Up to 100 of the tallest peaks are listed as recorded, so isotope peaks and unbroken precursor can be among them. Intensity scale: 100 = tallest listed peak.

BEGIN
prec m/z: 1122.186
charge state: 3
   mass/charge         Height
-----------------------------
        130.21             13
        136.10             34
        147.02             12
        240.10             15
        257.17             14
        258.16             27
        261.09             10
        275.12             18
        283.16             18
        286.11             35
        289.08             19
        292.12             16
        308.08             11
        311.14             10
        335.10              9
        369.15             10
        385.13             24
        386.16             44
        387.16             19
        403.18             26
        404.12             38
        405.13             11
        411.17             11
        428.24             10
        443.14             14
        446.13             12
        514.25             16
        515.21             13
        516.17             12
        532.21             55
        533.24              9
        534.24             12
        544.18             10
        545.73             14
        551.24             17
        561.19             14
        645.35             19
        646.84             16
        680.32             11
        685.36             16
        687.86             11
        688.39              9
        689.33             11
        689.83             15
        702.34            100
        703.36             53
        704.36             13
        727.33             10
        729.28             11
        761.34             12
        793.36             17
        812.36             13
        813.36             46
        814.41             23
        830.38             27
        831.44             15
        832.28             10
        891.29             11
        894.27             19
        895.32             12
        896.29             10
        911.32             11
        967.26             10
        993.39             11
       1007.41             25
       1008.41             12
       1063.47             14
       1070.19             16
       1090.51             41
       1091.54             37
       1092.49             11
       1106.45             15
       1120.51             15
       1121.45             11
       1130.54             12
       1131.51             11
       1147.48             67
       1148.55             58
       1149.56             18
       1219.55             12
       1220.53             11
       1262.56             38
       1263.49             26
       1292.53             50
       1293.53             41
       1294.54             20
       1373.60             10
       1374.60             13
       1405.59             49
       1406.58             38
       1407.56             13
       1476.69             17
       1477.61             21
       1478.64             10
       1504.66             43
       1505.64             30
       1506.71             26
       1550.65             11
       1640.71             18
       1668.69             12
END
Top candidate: GDILTDEYRNDLVYFC(+57.02)QDGPYQGLEQQK
How sure: firm
Runners-up: none close
Mods: carbamidomethylation on C16
Formula: C147H218N38O51S
Bonds covered: 17 of 27
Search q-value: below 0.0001
Order not shown by the fragments: G1-I3, L4-R9, N10-D11, Y14-F15, C16-Q17
Annotated peaks: y1 = 147.02; y2 = 275.12; y3 = 403.18; y4 = 532.21; y5 = 645.35; y6 = 702.34; y7 = 830.38; y8 = 993.39; y9 = 1090.51; y9²⁺ = 545.73; y10 = 1147.48; y11 = 1262.56; y13 = 1550.65; b3 = 286.11; b9 = 1063.47; b11 = 1292.53; b11²⁺ = 646.84; b12 = 1405.59; b13 = 1504.66; y3-H2O = 385.13; y3-NH3 = 386.16; y4-H2O = 514.25; y7-H2O = 812.36; y7-NH3 = 813.36; y10-NH3 = 1130.54; y12-NH3 = 1373.60; a13 = 1476.69; a3 or y2-NH3 = 258.16; immonium Y = 136.10; y4+i = 533.24; y6+i = 703.36; y7-NH3+i = 814.41; y7+i = 831.44; y10-NH3+i = 1131.51; y10+i = 1148.55; y11+i = 1263.49; b11+i = 1293.53; b12+i = 1406.58; b13+i = 1505.64

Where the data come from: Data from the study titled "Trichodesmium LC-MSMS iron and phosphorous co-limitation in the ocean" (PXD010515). The biological source of the sample is Trichodesmium erythraeum IMS101. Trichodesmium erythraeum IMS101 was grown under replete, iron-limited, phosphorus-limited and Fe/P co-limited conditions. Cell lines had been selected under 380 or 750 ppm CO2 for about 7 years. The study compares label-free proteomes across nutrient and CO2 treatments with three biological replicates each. Sample details: strain: IMS101. Proteins were subjected to digestion with trypsin. Note that the instrument was Orbitrap Fusion. Fragment masses are of low resolution, good to about 0.5 m/z.